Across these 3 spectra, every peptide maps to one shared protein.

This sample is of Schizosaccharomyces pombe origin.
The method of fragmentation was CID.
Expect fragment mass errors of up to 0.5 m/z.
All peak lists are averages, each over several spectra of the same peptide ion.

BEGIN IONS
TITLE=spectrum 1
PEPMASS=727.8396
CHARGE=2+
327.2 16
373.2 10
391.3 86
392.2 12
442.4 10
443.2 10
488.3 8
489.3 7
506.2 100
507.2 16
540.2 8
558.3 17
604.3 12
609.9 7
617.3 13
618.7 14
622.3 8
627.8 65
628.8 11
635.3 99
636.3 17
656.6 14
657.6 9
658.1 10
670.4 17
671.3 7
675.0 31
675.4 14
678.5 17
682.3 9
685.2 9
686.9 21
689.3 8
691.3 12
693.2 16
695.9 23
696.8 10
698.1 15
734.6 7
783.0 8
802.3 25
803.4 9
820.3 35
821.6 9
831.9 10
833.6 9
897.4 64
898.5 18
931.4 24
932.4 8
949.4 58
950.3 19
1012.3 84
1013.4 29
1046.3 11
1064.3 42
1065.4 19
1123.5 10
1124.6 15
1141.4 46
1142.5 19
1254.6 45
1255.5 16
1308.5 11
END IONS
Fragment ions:
ion	m/z
y3	391.3
y4	506.2
y5	635.3
y6	734.6
y7	897.4
y8	1012.3
y9	1141.4
y10	1254.6
y10++	627.8
y11++	678.5
b4	443.2
b5	558.3
b7	820.3
b8	949.4
b9	1064.3
b11	1308.5
y3-H2O	373.2
y5-H2O	617.3
y9-H2O	1123.5
b5-H2O	540.2
b7-H2O	802.3
b8-H2O	931.4
b9-H2O	1046.3
y3 isotope	392.2
y4 isotope	507.2
y5 isotope	636.3
b7-H2O isotope	803.4
y7 isotope	898.5
b8-H2O isotope	932.4
b8 isotope	950.3
y8 isotope	1013.4
b9 isotope	1065.4
y9 isotope	1142.5
y10 isotope	1255.5
Likeliest peptide: VTLEDYVEDPM[Oxidation]K
Probability correct: 0.99

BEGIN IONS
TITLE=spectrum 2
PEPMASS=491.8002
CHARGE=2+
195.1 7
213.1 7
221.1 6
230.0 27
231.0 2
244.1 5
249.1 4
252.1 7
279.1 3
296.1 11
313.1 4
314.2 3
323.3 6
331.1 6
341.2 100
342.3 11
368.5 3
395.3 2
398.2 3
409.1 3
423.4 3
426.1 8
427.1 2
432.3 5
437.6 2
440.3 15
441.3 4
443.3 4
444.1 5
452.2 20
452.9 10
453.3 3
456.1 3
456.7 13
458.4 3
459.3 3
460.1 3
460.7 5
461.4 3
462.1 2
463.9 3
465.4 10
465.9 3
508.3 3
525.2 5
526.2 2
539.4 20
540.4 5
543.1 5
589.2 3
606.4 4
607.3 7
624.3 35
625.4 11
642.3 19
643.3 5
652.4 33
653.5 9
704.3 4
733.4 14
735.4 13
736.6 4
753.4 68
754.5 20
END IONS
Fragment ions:
ion	m/z
y2	244.1
y3	341.2
y4	440.3
y5	539.4
y6	652.4
y7	753.4
b2	230.0
b3	331.1
b6	642.3
y7-H2O	735.4
b2-NH3	213.1
b3-H2O	313.1
b5-H2O	525.2
b6-H2O	624.3
y5 isotope	540.4
b6-H2O isotope	625.4
b6 isotope	643.3
y6 isotope	653.5
y7-H2O isotope	736.6
y7 isotope	754.5
Likeliest peptide: TQTIVVPPK
Probability correct: 0.99

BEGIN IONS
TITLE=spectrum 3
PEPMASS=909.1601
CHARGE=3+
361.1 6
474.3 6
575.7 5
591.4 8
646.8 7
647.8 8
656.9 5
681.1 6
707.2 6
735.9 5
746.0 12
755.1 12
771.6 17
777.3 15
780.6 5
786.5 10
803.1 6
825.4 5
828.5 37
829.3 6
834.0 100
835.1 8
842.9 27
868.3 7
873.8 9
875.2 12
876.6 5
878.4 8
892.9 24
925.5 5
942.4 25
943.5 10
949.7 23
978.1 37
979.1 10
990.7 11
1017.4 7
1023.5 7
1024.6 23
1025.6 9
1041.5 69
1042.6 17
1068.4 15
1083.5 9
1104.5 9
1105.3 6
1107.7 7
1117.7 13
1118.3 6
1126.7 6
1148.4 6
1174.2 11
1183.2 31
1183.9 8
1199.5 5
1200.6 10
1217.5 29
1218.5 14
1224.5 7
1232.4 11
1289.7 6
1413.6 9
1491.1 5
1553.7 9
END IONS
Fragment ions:
ion	m/z
y3	361.1
y4	474.3
y7	771.6
y8	828.5
y9	942.4
y10	1041.5
y13++	656.9
y15++	755.1
y17++	868.3
y21++	1107.7
b8	875.2
b10	1104.5
b11	1217.5
b13	1413.6
b13++	707.2
b14++	735.9
b15++	786.5
b16++	842.9
b17++	892.9
b18++	949.7
b19++	978.1
b22++	1126.7
b23++	1183.2
b24++	1232.4
y9-NH3	925.5
y10-H2O	1023.5
y10-NH3	1024.6
y13-H2O++	647.8
y15-H2O++	746.0
b11-H2O	1199.5
b11-NH3	1200.6
b15-H2O	1553.7
b15-H2O++	777.3
b16-H2O++	834.0
b22-H2O++	1117.7
b23-H2O++	1174.2
y9 isotope	943.5
y10-NH3 isotope	1025.6
y10 isotope	1042.6
b10 isotope	1105.3
b11 isotope	1218.5
Likeliest peptide: VPSEVYSLDNLPVGTIVNGPSLIVDK
Probability correct: 0.99

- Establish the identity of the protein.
  Uncharacterized protein C11D3.15 (SPAC11D3.15, Q10094).

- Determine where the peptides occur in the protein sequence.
  VTLEDYVEDPMK (137-148), VPSEVYSLDNLPVGTIVNGPSLIVDK (682-707), TQTIVVPPK (708-716).

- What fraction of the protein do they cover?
  4% of the sequence (47 out of 1317 residues).